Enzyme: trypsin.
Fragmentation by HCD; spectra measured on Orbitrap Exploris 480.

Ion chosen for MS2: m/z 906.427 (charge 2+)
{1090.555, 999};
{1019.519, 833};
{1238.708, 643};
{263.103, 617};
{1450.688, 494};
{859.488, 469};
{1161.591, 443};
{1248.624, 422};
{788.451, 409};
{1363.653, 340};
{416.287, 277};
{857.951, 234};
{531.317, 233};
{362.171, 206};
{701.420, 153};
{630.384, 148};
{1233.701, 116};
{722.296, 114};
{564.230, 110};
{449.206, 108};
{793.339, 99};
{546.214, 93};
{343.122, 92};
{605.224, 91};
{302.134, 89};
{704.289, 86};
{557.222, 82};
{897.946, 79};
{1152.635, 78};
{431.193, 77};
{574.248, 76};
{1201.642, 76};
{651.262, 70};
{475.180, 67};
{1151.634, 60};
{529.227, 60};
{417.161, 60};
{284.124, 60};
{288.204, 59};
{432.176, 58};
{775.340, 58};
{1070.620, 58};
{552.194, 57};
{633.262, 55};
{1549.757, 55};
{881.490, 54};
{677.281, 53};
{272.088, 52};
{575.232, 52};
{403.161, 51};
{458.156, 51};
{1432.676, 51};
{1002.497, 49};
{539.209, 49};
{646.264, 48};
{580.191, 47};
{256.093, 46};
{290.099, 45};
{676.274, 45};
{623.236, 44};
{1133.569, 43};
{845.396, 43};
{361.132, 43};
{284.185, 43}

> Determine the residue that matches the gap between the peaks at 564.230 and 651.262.
gap=87.032; residue=serine (S); residue mass=87.032

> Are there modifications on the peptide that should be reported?
Yes, it bears carbamidomethylation on C9.

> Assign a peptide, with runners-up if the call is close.
FDVSDSAAC[Carbamidomethyl]ASAVDGIVK - secure

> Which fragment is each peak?
263.103: b2
272.088: int SDS-H2O
284.124: int DVS-H2O
290.099: int SDS
302.134: int DVS
362.171: b3
416.287: y4
417.161: int DVSD
431.193: b4-H2O
449.206: b4
531.317: y5
564.230: b5
630.384: y6
651.262: b6
701.420: y7
704.289: b7-H2O
722.296: b7
788.451: y8
793.339: b8
859.488: y9
1002.497: y10-NH3
1019.519: y10
1090.555: y11
1161.591: y12
1248.624: y13
1363.653: y14
1432.676: y15-H2O
1450.688: y15
1549.757: y16